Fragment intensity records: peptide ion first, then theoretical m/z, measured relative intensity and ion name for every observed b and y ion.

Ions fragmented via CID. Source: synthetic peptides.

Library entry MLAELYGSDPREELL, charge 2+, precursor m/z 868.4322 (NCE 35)
316.169 2 b3
445.212 4 b4
558.296 15 b5
589.788 7 y10²⁺
617.300 1 b11²⁺
646.330 2 y11²⁺
659.372 2 y5
681.822 3 b12²⁺
710.851 3 y12²⁺
721.359 43 b6
746.343 36 b13²⁺
756.425 100 y6
778.380 15 b7
802.912 51 y14²⁺
958.484 15 y8
980.439 47 b9
1015.505 75 y9
1077.492 1 b10
1178.569 50 y10
1233.593 3 b11
1291.653 14 y11
1362.636 3 b12
1420.695 4 y12
1491.733 11 y13

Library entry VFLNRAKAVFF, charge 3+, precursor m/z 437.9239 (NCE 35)
166.086 7 y1
247.144 9 b2
313.155 2 y2
450.774 3 b8²⁺
476.772 3 y8²⁺
500.309 4 b9²⁺
533.314 100 y9²⁺
573.843 44 b10²⁺
606.848 40 y10²⁺
900.541 3 b8

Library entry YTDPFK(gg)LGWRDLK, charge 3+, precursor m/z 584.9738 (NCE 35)
260.197 34 y2
265.118 12 b2
266.166 1 y4²⁺
380.145 8 b3
387.716 2 y6²⁺
444.259 2 y7²⁺
477.198 2 b4
490.248 1 b7²⁺
518.759 2 b8²⁺
531.325 3 y4
565.327 7 y8²⁺
624.266 1 b5
638.862 3 y9²⁺
687.388 73 y10²⁺
689.849 2 b10²⁺
717.404 3 y5
744.902 100 y11²⁺
747.362 71 b11²⁺
774.426 2 y6
795.425 28 y12²⁺
803.904 1 b12²⁺
866.404 2 b6
887.510 1 y7
979.488 2 b7

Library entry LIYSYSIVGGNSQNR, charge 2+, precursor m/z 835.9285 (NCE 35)
289.162 3 y2
390.239 1 b3
417.220 4 y3
477.271 2 b4
504.252 14 y4
618.295 8 y5
640.334 4 b5
641.313 10 y12²⁺
675.317 37 y6
722.844 19 y13²⁺
727.366 7 b6
732.338 100 y7
831.407 15 y8
840.450 2 b7
939.519 21 b8
944.491 13 y9
996.540 11 b9
1031.523 29 y10
1053.562 4 b10
1167.604 8 b11
1194.586 7 y11
1254.636 5 b12
1281.618 8 y12
1382.695 5 b13
1444.682 3 y13
1496.738 2 b14

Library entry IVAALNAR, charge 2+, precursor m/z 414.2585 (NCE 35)
213.160 40 b2
246.156 2 y2
284.197 9 b3
308.182 3 y6²⁺
355.234 10 b4
357.716 1 y7²⁺
360.199 8 y3
468.318 7 b5
473.283 12 y4
544.320 10 y5
615.357 100 y6
714.426 3 y7